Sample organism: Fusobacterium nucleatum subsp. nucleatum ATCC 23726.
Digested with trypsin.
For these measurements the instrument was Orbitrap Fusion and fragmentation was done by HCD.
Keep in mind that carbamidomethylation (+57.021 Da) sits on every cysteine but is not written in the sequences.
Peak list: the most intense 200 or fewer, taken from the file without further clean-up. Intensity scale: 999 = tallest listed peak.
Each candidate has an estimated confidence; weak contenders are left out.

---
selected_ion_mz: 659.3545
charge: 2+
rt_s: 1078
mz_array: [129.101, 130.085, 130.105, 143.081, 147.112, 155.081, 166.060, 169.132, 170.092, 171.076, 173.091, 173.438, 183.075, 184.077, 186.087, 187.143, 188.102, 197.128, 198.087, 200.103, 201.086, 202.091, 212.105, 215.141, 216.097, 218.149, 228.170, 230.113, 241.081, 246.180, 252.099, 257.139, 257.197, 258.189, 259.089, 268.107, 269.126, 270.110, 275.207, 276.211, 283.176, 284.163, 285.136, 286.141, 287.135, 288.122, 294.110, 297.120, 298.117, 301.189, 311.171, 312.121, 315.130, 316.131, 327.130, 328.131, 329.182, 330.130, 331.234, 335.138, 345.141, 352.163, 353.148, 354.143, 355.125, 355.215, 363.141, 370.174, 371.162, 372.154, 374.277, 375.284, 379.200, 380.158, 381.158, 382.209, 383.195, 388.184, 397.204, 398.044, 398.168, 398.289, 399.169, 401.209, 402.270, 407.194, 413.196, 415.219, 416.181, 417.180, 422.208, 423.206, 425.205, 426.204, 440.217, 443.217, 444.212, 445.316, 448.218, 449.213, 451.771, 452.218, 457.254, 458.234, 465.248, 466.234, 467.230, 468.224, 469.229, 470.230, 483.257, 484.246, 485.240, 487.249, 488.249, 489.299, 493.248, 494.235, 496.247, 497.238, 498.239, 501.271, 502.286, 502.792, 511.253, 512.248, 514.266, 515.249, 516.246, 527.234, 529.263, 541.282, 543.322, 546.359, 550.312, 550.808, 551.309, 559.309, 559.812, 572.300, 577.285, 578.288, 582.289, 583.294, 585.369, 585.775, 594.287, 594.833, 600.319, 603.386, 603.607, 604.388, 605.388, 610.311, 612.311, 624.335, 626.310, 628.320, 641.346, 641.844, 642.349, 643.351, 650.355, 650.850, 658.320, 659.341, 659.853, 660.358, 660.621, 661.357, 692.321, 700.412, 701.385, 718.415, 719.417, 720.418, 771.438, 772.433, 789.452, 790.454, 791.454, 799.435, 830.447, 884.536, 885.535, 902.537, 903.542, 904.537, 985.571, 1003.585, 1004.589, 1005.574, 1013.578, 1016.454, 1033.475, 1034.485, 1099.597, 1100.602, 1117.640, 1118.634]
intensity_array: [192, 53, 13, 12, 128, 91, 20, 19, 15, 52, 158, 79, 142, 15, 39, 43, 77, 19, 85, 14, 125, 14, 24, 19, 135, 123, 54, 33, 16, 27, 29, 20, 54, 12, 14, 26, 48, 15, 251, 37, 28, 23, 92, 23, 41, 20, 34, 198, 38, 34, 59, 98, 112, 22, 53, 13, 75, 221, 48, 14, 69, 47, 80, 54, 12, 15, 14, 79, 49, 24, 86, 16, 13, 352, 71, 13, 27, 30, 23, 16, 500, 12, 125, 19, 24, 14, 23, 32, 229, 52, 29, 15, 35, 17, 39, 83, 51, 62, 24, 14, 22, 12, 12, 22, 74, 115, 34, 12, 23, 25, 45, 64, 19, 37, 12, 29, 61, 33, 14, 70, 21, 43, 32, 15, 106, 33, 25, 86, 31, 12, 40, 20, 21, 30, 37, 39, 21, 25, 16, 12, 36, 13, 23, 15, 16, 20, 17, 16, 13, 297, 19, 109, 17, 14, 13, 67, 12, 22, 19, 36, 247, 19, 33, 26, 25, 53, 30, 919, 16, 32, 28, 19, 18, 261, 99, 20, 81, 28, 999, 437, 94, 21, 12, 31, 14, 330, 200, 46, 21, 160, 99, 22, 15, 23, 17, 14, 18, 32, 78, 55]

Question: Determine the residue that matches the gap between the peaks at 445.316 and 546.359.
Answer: The spacing comes out at 101.043. That corresponds to threonine (T), residue mass 101.048.

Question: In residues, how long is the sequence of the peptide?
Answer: Number of residues: 13.

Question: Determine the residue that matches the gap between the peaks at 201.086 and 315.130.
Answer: The gap equals 114.044 and corresponds to asparagine (N), which has a residue mass of 114.043.

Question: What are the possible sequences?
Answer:
1. EANTIADGTAVKK (99%)

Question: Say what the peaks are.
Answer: 789.452 y8; 398.168 b4-18; 790.454 y8 isotope; 902.537 y9; 603.386 y6; 718.415 y7; 275.207 y2; 416.181 b4; 903.542 y9 isotope; 297.120 b3-18; 129.101 y1-18; 1003.585 y10; 173.091 a2; 183.075 b2-18; 216.097 internal-NT; 147.112 y1; 399.169 b4-18 isotope; 201.086 b2; 315.130 b3; 604.388 y6 isotope; 511.253 b5-18; 1004.589 y10 isotope; 719.417 y7 isotope; 791.454 y8 2nd isotope; 374.277 y3; 198.087 internal-NT-18; 771.438 y8-18; 1117.640 y11; 188.102 internal-NT-28; 329.182 internal-NTI; 345.141 internal-ADGT; 445.316 y4; 311.171 internal-NTI-18; 1118.634 y11 isotope; 257.197 y2-18; 228.170 internal-VK; 130.085 y1-17; 417.180 b4 isotope; 904.537 y9 2nd isotope; 501.271 a5; 187.143 internal-TI-28; 287.135 a3; 529.263 b5; 550.808 y11-17^2+; 186.087 internal-AN; 550.312 y11-18^2+; 276.211 y2 isotope; 577.285 b12-18^2+; 230.113 internal-GTA; 650.355 p-18^2+; 502.286 y10^2+; 1100.602 y11-17; 884.536 y9-18; 388.184 a4; 546.359 y5; 650.850 p-18^2+ isotope; 559.309 y11^2+; 212.105 internal-GTA-18; 582.289 b6-18; 451.771 y9^2+; 316.131 b3 isotope; 985.571 y10-18; 551.309 y11-17^2+ isotope; 720.418 y7 2nd isotope; 215.141 internal-TI; 197.128 internal-TI-18; 700.412 y7-18; 1099.597 y11-18; 701.385 y7-17; 605.388 y6 2nd isotope; 585.369 y6-18; 594.833 y12^2+; 559.812 y11^2+ isotope; 375.284 y3 isotope; 184.077 b2-18 isotope; 583.294 b6-18 isotope; 502.792 y10^2+ isotope; 202.091 b2 isotope; 885.535 y9-18 isotope; 130.105 y1-18 isotope

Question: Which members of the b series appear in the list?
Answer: b2, b3, b4 and b5.

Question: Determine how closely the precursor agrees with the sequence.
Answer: The m/z calculates to 659.3541, so the error is +0.6 ppm.

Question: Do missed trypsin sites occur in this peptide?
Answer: 1 skipped, after K12.

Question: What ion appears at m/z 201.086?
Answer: m/z 201.086 is assigned as b2, that is, the first 2 residues (EA), charge 1+.